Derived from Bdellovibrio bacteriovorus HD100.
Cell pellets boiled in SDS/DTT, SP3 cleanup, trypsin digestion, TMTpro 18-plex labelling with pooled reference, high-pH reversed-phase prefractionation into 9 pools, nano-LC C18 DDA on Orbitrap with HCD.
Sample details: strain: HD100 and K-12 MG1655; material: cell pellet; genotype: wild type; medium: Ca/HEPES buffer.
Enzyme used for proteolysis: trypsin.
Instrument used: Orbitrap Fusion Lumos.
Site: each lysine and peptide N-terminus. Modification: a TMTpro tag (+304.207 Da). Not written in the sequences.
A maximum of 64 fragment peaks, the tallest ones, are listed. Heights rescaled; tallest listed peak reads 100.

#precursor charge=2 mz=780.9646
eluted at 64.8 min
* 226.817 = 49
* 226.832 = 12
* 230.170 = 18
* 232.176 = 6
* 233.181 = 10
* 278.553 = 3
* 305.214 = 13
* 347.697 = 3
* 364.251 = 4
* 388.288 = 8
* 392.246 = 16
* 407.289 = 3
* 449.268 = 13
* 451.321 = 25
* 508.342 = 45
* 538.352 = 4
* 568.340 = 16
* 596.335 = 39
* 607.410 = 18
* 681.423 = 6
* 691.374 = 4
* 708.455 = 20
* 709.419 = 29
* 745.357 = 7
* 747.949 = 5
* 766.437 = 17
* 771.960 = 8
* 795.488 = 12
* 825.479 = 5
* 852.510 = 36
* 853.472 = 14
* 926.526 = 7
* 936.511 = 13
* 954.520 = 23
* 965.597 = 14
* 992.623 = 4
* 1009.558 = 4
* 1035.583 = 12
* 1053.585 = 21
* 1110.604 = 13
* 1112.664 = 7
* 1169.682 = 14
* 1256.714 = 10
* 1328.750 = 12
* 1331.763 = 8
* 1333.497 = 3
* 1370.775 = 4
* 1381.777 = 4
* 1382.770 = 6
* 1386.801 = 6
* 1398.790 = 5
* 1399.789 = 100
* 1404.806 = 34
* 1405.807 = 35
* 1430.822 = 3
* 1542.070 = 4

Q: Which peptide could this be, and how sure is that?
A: SGFLGSTVGK
Estimated probability: 0.99

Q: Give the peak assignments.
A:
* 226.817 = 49 ?
* 226.832 = 12 ?
* 230.170 = 18 ?
* 232.176 = 6 ?
* 233.181 = 10 ?
* 278.553 = 3 ?
* 305.214 = 13 whole tag
* 347.697 = 3 ?
* 364.251 = 4 a1
* 388.288 = 8 ?
* 392.246 = 16 b1
* 407.289 = 3 ?
* 449.268 = 13 b2
* 451.321 = 25 y1
* 508.342 = 45 y2
* 538.352 = 4 ?
* 568.340 = 16 a3
* 596.335 = 39 b3
* 607.410 = 18 y3
* 681.423 = 6 a4
* 691.374 = 4 ?
* 708.455 = 20 y4
* 709.419 = 29 b4
* 745.357 = 7 ?
* 747.949 = 5 ?
* 766.437 = 17 b5
* 771.960 = 8 precursor-H2O++
* 795.488 = 12 y5
* 825.479 = 5 a6
* 852.510 = 36 y6
* 853.472 = 14 b6
* 926.526 = 7 a7
* 936.511 = 13 b7-H2O
* 954.520 = 23 b7
* 965.597 = 14 y7
* 992.623 = 4 ?
* 1009.558 = 4 ?
* 1035.583 = 12 b8-H2O
* 1053.585 = 21 b8
* 1110.604 = 13 b9
* 1112.664 = 7 y8
* 1169.682 = 14 y9
* 1256.714 = 10 ?
* 1328.750 = 12 ?
* 1331.763 = 8 ?
* 1333.497 = 3 ?
* 1370.775 = 4 ?
* 1381.777 = 4 ?
* 1382.770 = 6 ?
* 1386.801 = 6 ?
* 1398.790 = 5 ?
* 1399.789 = 100 ?
* 1404.806 = 34 ?
* 1405.807 = 35 ?
* 1430.822 = 3 ?
* 1542.070 = 4 ?